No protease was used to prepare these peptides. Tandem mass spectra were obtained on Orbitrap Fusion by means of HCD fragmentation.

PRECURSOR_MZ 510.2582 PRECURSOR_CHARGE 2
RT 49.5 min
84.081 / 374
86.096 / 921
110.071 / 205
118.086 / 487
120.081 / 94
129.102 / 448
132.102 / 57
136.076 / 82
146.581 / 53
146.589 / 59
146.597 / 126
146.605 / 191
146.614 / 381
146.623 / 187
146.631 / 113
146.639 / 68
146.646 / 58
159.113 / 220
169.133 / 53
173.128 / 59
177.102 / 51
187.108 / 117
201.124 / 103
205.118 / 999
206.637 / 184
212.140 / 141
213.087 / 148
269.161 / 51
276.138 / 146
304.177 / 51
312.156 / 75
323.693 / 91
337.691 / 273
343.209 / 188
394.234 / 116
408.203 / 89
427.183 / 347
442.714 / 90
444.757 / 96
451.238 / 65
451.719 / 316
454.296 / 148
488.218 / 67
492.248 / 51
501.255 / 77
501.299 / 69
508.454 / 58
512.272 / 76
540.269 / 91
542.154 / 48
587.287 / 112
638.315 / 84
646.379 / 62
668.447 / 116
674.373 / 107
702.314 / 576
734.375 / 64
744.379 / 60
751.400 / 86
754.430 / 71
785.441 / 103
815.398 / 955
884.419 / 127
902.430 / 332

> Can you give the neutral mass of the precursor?
1018.502 Da, calculated as (m/z − 1.00728) × 2.

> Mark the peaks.
Imm-K-NH3 = 84.081; Imm-L/I = 86.096; y1 = 118.086; int IS-CO = 173.128; y2-H2O = 187.108; int IS = 201.124; y2 = 205.118; b2-CH4SO = 212.140; int PD = 213.087; b2 = 276.138; int PDV = 312.156; b7++ = 408.203; int PDVD = 427.183; b8-H2O++ = 442.714; b8++ = 451.719; b4 = 488.218; p-H2O++ = 501.255; int PDVDI = 540.269; b5 = 587.287; b6-CH4SO = 638.315; b6 = 702.314; y7 = 744.379; b7-CH4SO = 751.400; b7 = 815.398; b8-H2O = 884.419; b8 = 902.430

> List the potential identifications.
KM(+15.99)PDVDISV
Assignment confidence: 0.99